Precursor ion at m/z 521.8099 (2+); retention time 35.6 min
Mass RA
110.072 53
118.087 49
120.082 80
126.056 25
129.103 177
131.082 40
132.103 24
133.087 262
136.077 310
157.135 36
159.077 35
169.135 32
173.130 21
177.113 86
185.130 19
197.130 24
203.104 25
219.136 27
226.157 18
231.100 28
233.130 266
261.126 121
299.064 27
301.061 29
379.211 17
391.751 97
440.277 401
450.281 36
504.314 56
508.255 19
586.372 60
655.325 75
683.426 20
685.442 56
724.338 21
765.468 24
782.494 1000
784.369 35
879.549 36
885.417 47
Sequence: YPPVLRQAV - 99%
Mods: none
Formula: C49H79N13O12
Calculated monoisotopic mass: 1041.5971 Da
Bond coverage: 5 of 8
Protein: Transcription elongation factor SPT6 (SUPT6H, Q7KZ85)
Measured neutral mass: 1041.605 Da
Ions assigned: 782.494 -> y7; 440.277 -> y8^2; 136.077 -> imm. Y; 233.130 -> a2; 261.126 -> b2; 391.751 -> y7^2; 586.372 -> y5; 685.442 -> y6; 118.087 -> y1; 879.549 -> y8; 169.135 -> int. PV-CO; 765.468 -> y7-NH3; 197.130 -> int. PV

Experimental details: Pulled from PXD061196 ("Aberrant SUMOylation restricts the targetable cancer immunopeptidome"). organism=Homo sapiens. Recorded for this sample: strain: Karpas-1106P; material: cells (cell line); health: primary mediastinal large B-cell lymphoma; extract: HLA class-I bound peptides (W6/32 immunopurification). The peptides under study were measured in the absence of a protease digestion step. Recorded with HCD fragmentation (instrument: Q Exactive).